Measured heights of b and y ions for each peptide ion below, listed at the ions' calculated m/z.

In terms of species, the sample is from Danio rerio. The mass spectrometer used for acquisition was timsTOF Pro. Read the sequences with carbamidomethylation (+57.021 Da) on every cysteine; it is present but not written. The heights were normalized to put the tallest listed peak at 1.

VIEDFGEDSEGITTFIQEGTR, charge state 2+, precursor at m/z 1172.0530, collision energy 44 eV
-----
[1553.744,0.194] y14
[1493.664,0.081] b14
[1351.685,0.073] y12
[1291.569,0.097] b12
[1222.643,0.524] y11
[1178.485,0.210] b11
[1165.621,0.089] y10
[1121.463,0.081] b10
[1052.537,0.355] y9
[992.421,0.145] b9
[951.489,0.468] y8
[905.389,0.290] b8
[850.442,0.452] y7
[790.362,0.548] b7
[703.373,0.427] y6
[661.319,0.347] b6
[604.298,0.339] b5
[590.289,1.000] y5
[462.231,0.581] y4
[457.229,0.427] b4
[342.202,0.073] b3
[333.188,0.573] y3
[276.167,0.347] y2
-----

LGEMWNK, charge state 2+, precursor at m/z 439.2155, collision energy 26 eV
-----
[764.340,1.000] y6
[731.318,0.050] b6
[707.318,0.208] y5
[617.275,0.050] b5
[578.276,0.290] y4
[447.235,0.896] y3
[431.196,0.091] b4
[300.155,0.190] b3
[261.156,0.434] y2
-----

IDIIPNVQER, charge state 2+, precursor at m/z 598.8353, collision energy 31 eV
-----
[1083.579,0.621] y9
[968.552,0.689] y8
[855.468,0.155] y7
[742.384,0.362] y6
[645.331,0.862] y5
[531.289,0.862] y4
[455.286,0.638] b4
[342.202,1.000] b3
[304.162,0.414] y2
-----

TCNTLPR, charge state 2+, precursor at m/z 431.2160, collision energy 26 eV
-----
[760.377,0.306] y6
[600.346,1.000] y5
[590.260,0.271] b5
[486.303,0.535] y4
[477.176,0.208] b4
[385.256,0.576] y3
[376.129,0.403] b3
[272.172,0.257] y2
[262.086,0.062] b2
-----

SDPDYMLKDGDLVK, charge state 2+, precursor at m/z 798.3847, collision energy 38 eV
-----
[1393.703,0.620] y12
[1350.588,0.434] b12
[1296.650,0.221] y11
[1237.504,0.168] b11
[1181.623,0.097] y10
[1065.456,0.177] b9
[1018.560,0.310] y9
[887.520,0.549] y8
[822.334,0.327] b7
[774.436,0.637] y7
[709.250,1.000] b6
[646.341,0.620] y6
[578.209,0.637] b5
[531.314,0.646] y5
[474.292,0.336] y4
[415.146,0.398] b4
[359.265,0.664] y3
[246.181,0.080] y2
-----